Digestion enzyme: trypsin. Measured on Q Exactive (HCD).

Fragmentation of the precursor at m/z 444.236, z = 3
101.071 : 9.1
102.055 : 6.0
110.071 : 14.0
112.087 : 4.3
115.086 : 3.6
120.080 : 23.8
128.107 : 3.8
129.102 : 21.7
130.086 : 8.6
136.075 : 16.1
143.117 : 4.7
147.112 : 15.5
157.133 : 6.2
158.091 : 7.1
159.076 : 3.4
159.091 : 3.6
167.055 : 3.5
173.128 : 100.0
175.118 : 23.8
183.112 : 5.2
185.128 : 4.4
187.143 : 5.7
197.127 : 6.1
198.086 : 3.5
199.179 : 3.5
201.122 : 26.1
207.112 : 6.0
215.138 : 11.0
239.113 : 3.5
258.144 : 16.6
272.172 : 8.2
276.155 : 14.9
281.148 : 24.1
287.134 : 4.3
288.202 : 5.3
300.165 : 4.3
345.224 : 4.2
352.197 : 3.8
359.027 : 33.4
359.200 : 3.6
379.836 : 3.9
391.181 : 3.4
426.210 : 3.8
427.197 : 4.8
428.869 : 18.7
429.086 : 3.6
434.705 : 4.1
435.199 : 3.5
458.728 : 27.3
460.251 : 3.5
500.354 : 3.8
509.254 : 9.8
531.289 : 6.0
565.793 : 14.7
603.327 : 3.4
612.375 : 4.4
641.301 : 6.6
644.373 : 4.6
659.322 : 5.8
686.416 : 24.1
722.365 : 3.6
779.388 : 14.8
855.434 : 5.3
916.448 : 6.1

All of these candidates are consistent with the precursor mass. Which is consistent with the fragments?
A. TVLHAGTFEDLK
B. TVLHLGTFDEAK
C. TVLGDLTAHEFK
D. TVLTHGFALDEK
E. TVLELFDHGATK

D

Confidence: high
Peaks accounted for: 173.13 -> a2, 458.73 -> y8(2+), 201.12 -> b2, 120.08 -> imm(F), 129.10 -> y1-H2O, 258.14 -> y2-H2O, 147.11 -> y1, 276.16 -> y2, 779.39 -> y7, 565.79 -> y10(2+), 110.07 -> imm(H), 215.14 -> internal LT, 509.25 -> y9(2+), 130.09 -> y1-NH3, 157.13 -> internal AL-CO, 197.13 -> internal LT-H2O, 916.45 -> y8, 102.06 -> imm(E), 187.14 -> internal LT-CO, 183.11 -> b2-H2O, 185.13 -> internal AL, 352.20 -> internal LTH, 722.37 -> y6, 239.11 -> internal TH, 391.18 -> y3